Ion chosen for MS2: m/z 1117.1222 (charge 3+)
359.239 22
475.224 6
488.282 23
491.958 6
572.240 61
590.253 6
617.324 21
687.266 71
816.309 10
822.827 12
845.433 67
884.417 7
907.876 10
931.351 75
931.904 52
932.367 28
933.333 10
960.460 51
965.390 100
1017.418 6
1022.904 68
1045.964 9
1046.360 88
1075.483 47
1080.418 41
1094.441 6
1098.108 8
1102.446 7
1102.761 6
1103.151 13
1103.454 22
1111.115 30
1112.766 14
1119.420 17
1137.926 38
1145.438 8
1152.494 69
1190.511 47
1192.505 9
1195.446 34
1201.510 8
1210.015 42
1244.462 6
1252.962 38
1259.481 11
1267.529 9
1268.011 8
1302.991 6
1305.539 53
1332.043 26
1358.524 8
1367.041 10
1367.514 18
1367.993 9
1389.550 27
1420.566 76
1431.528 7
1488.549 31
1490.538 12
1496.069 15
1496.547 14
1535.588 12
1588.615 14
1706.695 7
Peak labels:
| m/z | ion |
|---|---|
| 359.239 | y_3 +LAR |
| 488.282 | y_4 +E |
| 617.324 | y_5 +E |
| 845.433 | y_7 +VE |
| 960.460 | y_8 +D |
| 1075.483 | y_9 +D |
| 1190.511 | y_10 +D |
| 1305.539 | y_11 +D |
| 1420.566 | y_12 +D |
| 1535.588 | y_13 +D |
| 1017.418 | y_18²⁺ |
| 1152.494 | y_21²⁺ +VNG |
| 1210.015 | y_22²⁺ +D |
| 1267.529 | y_23²⁺ +D |
| 1332.043 | y_24²⁺ +E |
| 1389.550 | y_25²⁺ +D |
| 572.240 | b_6 |
| 687.266 | b_7 +D |
| 816.309 | b_8 +E |
| 1046.360 | b_10 +DD |
| 1145.438 | b_11 +V |
| 1259.481 | b_12 +N |
| 1488.549 | b_15 +GGD |
| 822.827 | b_16²⁺ +R |
| 907.876 | b_18²⁺ +AV |
| 965.390 | b_19²⁺ +D |
| 1022.904 | b_20²⁺ +D |
| 1080.418 | b_21²⁺ +D |
| 1137.926 | b_22²⁺ +D |
| 1195.446 | b_23²⁺ +D |
| 1252.962 | b_24²⁺ +D |
| 1431.528 | b_27²⁺ +VEE |
| 1496.069 | b_28²⁺ +E |
| 1094.441 | y_20-NH3²⁺ |
| 1201.510 | y_22-NH3²⁺ |
| 1244.462 | b_24-NH3²⁺ |
| 1111.115 | parent-H2O³⁺ |
First choice: [Formyl]-RASGGDDEDDVNGGDRAVDDDDDDVEEELAR (prob. 0.25); alternatively RAS[Formyl]GGDDEDDVNGGDRAVDDDDDDVEEELAR (prob. 0.10)
Too few site-determining ions to place the modification firmly.
Measured neutral mass: 3348.345 Da

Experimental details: The material is from Caulobacter vibrioides NA1000. Sample conditions: strain: NA1000; material: cells; genotype: wild type; time: exponential phase; medium: PYE; extract: SCX fraction, IMAC phosphopeptide enrichment. The protease here was trypsin. The instrument was Q Exactive, and the fragmentation method was HCD.